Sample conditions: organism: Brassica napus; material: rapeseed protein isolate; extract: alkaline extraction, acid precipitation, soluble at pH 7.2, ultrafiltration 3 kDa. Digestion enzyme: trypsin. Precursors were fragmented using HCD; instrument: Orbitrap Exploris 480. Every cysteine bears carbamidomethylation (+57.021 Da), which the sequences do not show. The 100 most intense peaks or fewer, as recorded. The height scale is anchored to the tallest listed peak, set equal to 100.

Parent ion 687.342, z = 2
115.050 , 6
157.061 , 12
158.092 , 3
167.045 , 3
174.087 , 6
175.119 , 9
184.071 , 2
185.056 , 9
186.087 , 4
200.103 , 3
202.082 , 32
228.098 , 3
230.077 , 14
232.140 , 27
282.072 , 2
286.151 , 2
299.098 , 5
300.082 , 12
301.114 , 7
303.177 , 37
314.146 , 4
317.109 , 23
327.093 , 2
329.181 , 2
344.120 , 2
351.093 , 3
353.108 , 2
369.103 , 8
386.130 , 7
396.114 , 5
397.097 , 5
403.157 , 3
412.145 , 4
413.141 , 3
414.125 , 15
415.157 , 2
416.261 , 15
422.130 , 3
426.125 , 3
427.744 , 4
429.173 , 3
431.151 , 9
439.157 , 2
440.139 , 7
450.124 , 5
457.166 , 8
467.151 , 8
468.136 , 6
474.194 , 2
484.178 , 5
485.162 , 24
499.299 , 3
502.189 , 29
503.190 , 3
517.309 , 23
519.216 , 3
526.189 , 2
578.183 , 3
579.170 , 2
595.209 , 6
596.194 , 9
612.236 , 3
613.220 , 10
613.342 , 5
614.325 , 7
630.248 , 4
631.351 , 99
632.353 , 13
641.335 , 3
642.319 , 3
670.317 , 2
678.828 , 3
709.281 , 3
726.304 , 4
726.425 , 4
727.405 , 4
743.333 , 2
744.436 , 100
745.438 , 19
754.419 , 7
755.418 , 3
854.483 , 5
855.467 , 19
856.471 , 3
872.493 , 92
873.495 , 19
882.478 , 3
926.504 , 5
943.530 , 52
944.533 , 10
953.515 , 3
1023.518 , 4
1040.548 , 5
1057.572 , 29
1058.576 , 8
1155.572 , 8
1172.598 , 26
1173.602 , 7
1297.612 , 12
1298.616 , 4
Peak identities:
- 175.12: y1 +R
- 232.14: y2 +G
- 303.18: y3 +A
- 416.26: y4 +L
- 517.31: y5 +T
- 631.35: y6 +N
- 744.44: y7 +I
- 872.49: y8 +Q
- 943.53: y9 +A
- 1057.57: y10 +N
- 1172.60: y11 +D
- 202.08: b2 +SN
- 317.11: b3 +D
- 431.15: b4 +N
- 502.19: b5 +A
- 630.25: b6 +Q
- 743.33: b7 +I
- 158.09: y1-NH3
- 286.15: y3-NH3
- 499.30: y5-H2O
- 613.34: y6-H2O
- 614.33: y6-NH3
- 726.43: y7-H2O
- 727.41: y7-NH3
- 854.48: y8-H2O
- 855.47: y8-NH3
- 427.74: y8-H2O^2
- 926.50: y9-NH3
- 1040.55: y10-NH3
- 1155.57: y11-NH3
- 184.07: b2-H2O
- 185.06: b2-NH3
- 299.10: b3-H2O
- 300.08: b3-NH3
- 413.14: b4-H2O
- 414.13: b4-NH3
- 484.18: b5-H2O
- 485.16: b5-NH3
- 612.24: b6-H2O
- 613.22: b6-NH3
- 726.30: b7-NH3
- 174.09: a2
- 403.16: a4
- 474.19: a5
- 678.83: parent-NH3^2
- 186.09: internal NA
- 200.10: internal AQ
- 230.08: internal ND
- 301.11: internal DNA
- 314.15: internal NAQ
- 329.18: internal INT
- 344.12: internal NDN
- 415.16: internal NDNA
- 429.17: internal DNAQ
- 503.19: b5 13C
- 632.35: y6 13C
- 745.44: y7 13C
- 856.47: y8-NH3 13C
- 873.50: y8 13C
- 944.53: y9 13C
- 1058.58: y10 13C
- 1173.60: y11 13C
Interpretation: SNDNAQINTLAGR, confident, 99%
Molecular formula: C54H92N20O22; Share of listed intensity explained: 84%; Bonds covered: 11 of 12; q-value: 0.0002; Precursor neutral mass: 1372.669 Da; Stretches of unproven order: S1-N2